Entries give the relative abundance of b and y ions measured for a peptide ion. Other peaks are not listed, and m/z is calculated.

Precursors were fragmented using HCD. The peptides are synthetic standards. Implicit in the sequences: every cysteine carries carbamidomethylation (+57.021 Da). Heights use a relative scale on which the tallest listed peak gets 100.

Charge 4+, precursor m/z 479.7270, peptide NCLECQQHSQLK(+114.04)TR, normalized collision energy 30
175.119; 19.0 = y1
259.656; 4.0 = y3^2
275.081; 75.0 = b2
276.167; 98.0 = y2
316.198; 6.0 = y4^2
388.165; 26.0 = b3
413.890; 3.0 = y9^3
423.743; 4.0 = y6^2
467.233; 35.0 = y10^3
492.273; 25.0 = y7^2
510.248; 13.0 = y11^3
517.208; 17.0 = b4
518.305; 77.0 = y3
547.942; 12.0 = y12^3
556.302; 15.0 = y8^2
601.286; 7.0 = y13^3
620.331; 15.0 = y9^2
631.389; 33.0 = y4
700.347; 100.0 = y10^2
759.447; 11.0 = y5
764.868; 57.0 = y11^2
846.479; 28.0 = y6
983.538; 12.0 = y7
1111.597; 3.0 = y8

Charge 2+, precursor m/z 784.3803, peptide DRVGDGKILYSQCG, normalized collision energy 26
236.070; 100.0 = y2
272.135; 9.0 = b2
364.129; 33.0 = y3
428.225; 11.0 = b4
451.161; 44.0 = y4
543.252; 76.0 = b5
602.820; 10.0 = b11^2
614.224; 38.0 = y5
666.849; 54.0 = b12^2
726.867; 53.0 = y13^2
727.308; 27.0 = y6
728.369; 30.0 = b7
746.864; 51.0 = b13^2
841.453; 59.0 = b8
954.537; 75.0 = b9
1025.508; 25.0 = y9
1117.600; 76.0 = b10
1204.632; 26.0 = b11
1332.691; 8.0 = b12

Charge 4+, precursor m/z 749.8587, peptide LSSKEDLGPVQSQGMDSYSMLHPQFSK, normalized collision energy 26
147.113; 15.0 = y1
201.123; 28.3 = b2
234.145; 11.7 = y2
381.213; 13.3 = y3
415.716; 10.0 = b8^2
464.243; 35.0 = b9^2
509.272; 6.7 = y4
513.777; 10.0 = b10^2
537.774; 10.0 = y9^2
577.806; 11.7 = b11^2
606.325; 100.0 = y5
621.322; 6.7 = b12^2
660.320; 11.7 = b6
662.821; 16.7 = y11^2
685.352; 6.7 = b13^2
713.862; 6.7 = b14^2
720.335; 30.0 = y12^2
723.003; 21.7 = y19^3
742.010; 8.3 = y20^3
743.383; 31.7 = y6
773.404; 36.7 = b7
785.855; 15.0 = y13^2
797.703; 5.0 = b22^3
814.366; 86.7 = y14^2
830.425; 100.0 = b8
856.468; 15.0 = y7
878.395; 20.0 = y15^2
921.911; 73.3 = y16^2
961.781; 6.7 = y26^3
985.940; 25.0 = y17^2
1005.460; 11.7 = b19^2
1026.547; 50.0 = b10
1035.475; 8.3 = y18^2
1074.540; 23.3 = y9
1112.512; 6.7 = y20^2
1154.605; 11.7 = b11
1241.637; 6.7 = b12
1324.635; 8.3 = y11
1439.662; 8.3 = y12

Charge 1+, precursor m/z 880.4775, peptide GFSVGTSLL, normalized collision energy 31
205.097; 32.2 = b2
245.186; 39.3 = y2
292.129; 100.0 = b3
332.218; 13.1 = y3
391.198; 11.9 = b4
433.266; 11.9 = y4
448.219; 13.1 = b5
549.267; 23.8 = b6
589.356; 22.6 = y6
636.299; 13.1 = b7
749.383; 15.5 = b8

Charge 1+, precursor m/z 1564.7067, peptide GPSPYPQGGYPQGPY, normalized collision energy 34
155.081; 7.0 = b2
242.114; 6.0 = b3
279.134; 16.0 = y2
336.155; 25.0 = y3
339.166; 6.0 = b4
464.214; 4.0 = y4
502.230; 10.0 = b5
561.267; 100.0 = y5
599.282; 3.0 = b6
724.330; 14.0 = y6
727.341; 8.0 = b7
784.362; 5.0 = b8
838.373; 2.0 = y8
841.384; 6.0 = b9
1004.447; 14.0 = b10
1063.484; 25.0 = y10
1229.559; 2.0 = b12
1323.600; 3.0 = y12

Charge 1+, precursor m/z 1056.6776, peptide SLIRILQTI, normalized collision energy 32
132.102; 7.3 = y1
201.123; 32.7 = b2
314.207; 29.1 = b3
470.309; 100.0 = b4
583.393; 32.7 = b5
696.477; 16.4 = b6
824.535; 40.0 = b7
925.583; 40.0 = b8

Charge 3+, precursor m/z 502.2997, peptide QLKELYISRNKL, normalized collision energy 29
132.102; 45.5 = y1
242.150; 100.0 = b2
260.197; 21.2 = y2
309.190; 9.1 = y5^2
365.732; 18.2 = y6^2
447.264; 9.1 = y7^2
503.806; 6.1 = y8^2
530.341; 6.1 = y4
568.327; 18.2 = y9^2
612.372; 6.1 = b5
617.373; 63.6 = y5
623.351; 12.1 = b10^2
632.375; 39.4 = y10^2
687.399; 24.2 = b11^2
730.457; 39.4 = y6
775.435; 6.1 = b6
893.520; 12.1 = y7
1006.604; 6.1 = y8

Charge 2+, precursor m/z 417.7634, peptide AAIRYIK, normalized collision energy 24
143.081; 33.0 = b2
147.113; 99.0 = y1
256.166; 2.0 = b3
260.197; 8.0 = y2
288.169; 10.0 = b5^2
344.711; 2.0 = b6^2
346.726; 27.0 = y5^2
382.245; 49.0 = y6^2
412.267; 15.0 = b4
423.260; 5.0 = y3
575.330; 39.0 = b5
579.361; 16.0 = y4
688.414; 100.0 = b6
692.445; 39.0 = y5
763.482; 13.0 = y6

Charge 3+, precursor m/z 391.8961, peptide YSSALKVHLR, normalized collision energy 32
175.119; 39.0 = y1
213.135; 7.0 = y3^2
251.103; 8.0 = b2
262.669; 4.0 = y4^2
288.203; 17.0 = y2
326.716; 22.0 = y5^2
338.135; 2.0 = b3
375.213; 1.0 = b7^2
383.258; 22.0 = y6^2
418.777; 16.0 = y7^2
425.262; 59.0 = y3
462.293; 5.0 = y8^2
505.809; 35.0 = y9^2
524.330; 100.0 = y4
652.425; 75.0 = y5
749.419; 2.0 = b7
765.509; 25.0 = y6
836.547; 11.0 = y7
923.578; 3.0 = y8

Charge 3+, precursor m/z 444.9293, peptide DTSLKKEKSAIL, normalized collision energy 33
132.102; 100.0 = y1
217.082; 26.0 = b2
245.186; 9.0 = y2
304.114; 5.0 = b3
417.198; 1.0 = b4
458.795; 8.0 = y8^2
465.766; 7.0 = b8^2
509.282; 4.0 = b9^2
515.337; 5.0 = y9^2
544.801; 32.0 = b10^2
558.853; 35.0 = y10^2
601.343; 47.0 = b11^2
609.377; 6.0 = y11^2
660.393; 3.0 = y6
788.488; 4.0 = y7
802.430; 2.0 = b7
916.583; 2.0 = y8
930.525; 1.0 = b8
1088.595; 2.0 = b10

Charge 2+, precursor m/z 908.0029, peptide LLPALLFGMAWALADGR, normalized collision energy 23
175.119; 1.0 = y1
232.140; 3.0 = y2
324.228; 1.0 = b3
347.167; 3.0 = y3
395.265; 7.0 = b4
418.204; 6.0 = y4
508.349; 10.0 = b5
531.289; 6.0 = y5
602.326; 6.0 = y6
621.433; 12.0 = b6
768.502; 11.0 = b7
788.405; 11.0 = y7
794.919; 100.0 = y15^2
825.523; 5.0 = b8
851.461; 6.0 = y16^2
859.442; 9.0 = y8
956.564; 6.0 = b9
990.483; 7.0 = y9
1027.601; 7.0 = b10
1047.504; 26.0 = y10
1194.572; 21.0 = y11
1213.680; 4.0 = b11
1307.656; 11.0 = y12
1397.801; 2.0 = b13
1420.741; 2.0 = y13
1588.830; 6.0 = y15

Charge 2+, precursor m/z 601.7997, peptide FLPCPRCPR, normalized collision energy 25
175.119; 6.5 = y1
261.160; 19.6 = b2
272.172; 6.5 = y2
343.182; 5.4 = y5^2
432.202; 4.3 = y3
471.723; 100.0 = y7^2
518.243; 2.2 = b4
528.266; 9.8 = y8^2
685.356; 4.3 = y5
771.397; 3.3 = b6
931.428; 3.3 = b7
942.440; 16.3 = y7
1028.480; 3.3 = b8

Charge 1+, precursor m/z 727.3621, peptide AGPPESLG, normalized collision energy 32
226.119; 8.0 = b3
276.155; 1.0 = y3
323.171; 4.0 = b4
452.214; 9.0 = b5
502.251; 15.0 = y5
539.246; 7.0 = b6
599.304; 100.0 = y6
652.330; 10.0 = b7
656.325; 2.0 = y7